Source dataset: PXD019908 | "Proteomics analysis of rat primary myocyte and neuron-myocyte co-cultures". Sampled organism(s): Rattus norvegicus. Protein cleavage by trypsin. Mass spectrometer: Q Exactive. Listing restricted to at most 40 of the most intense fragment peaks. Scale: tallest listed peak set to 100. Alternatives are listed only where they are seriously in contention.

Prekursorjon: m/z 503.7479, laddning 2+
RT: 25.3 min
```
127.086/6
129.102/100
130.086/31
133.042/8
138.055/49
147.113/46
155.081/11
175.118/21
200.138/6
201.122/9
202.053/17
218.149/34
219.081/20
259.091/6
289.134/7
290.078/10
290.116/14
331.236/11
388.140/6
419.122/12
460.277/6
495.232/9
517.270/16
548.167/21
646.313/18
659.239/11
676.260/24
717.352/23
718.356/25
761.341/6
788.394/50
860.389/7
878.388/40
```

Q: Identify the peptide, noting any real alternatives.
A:
  KC[+57.0215]EEEIAK (confidence 0.99)

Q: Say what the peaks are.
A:
y1-H2O	129.102
y1-NH3	130.086
imm(C(cam))	133.042
y1	147.113
y2-H2O	200.138
y2-NH3	201.122
y2	218.149
b2	289.134
y3	331.236
internal C[+57.0215]EE	419.122
y4	460.277
precursor-NH3++	495.232
internal C[+57.0215]EEE	548.167
b5-NH3	659.239
b5	676.260
y6	718.356
b7	860.389
y7	878.388
Probably mixed in: AM[+15.9949]AAEAEAAR [z=2] - y1 175.118, b2 219.081, b3 290.116, y5 517.270, y6 646.313, y7 717.352, y8 788.394